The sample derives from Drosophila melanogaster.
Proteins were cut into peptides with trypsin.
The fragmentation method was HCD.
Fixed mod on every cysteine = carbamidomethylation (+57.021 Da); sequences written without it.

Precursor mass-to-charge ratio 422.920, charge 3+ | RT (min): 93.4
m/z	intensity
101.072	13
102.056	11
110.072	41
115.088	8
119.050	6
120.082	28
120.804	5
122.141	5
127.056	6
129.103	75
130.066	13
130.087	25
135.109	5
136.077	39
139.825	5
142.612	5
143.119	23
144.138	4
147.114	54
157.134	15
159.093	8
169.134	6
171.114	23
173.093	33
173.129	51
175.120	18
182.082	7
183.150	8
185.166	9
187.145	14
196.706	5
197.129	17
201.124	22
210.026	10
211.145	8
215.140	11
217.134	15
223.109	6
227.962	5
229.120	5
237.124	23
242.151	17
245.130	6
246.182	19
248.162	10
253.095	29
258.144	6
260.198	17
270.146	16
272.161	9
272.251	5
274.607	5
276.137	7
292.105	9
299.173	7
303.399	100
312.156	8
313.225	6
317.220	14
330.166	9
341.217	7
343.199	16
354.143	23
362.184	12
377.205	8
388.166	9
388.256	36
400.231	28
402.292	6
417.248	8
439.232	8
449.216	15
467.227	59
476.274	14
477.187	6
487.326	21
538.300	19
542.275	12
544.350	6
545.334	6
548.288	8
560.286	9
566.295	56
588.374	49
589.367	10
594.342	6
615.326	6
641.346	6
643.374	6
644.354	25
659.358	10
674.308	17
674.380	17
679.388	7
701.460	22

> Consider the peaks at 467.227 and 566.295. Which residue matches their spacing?
Observed difference: 99.068. Matching residue: valine (V). Residue mass: 99.068.

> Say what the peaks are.
imm H 110.07; y1-H2O 129.10; y1-NH3 130.09; y1 147.11; int(VAA) 242.15; y2 246.18; b2 253.10; int(TVA) 272.16; int(DTL-H2O) 312.16; y3 317.22; int(DTL) 330.17; int(VAAV) 341.22; int(TVAA) 343.20; b3 354.14; y4 388.26; precursor-NH3^3 417.25; a4 439.23; b4-H2O 449.22; b4 467.23; y5 487.33; a5 538.30; b5-H2O 548.29; b5 566.30; y6 588.37; y7 701.46

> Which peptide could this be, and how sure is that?
HDTLVLTVAAVK, probability 99%

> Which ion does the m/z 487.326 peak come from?
mz=487.326; ion=y5; description=the last 5 residues (VAAVK), charge 1+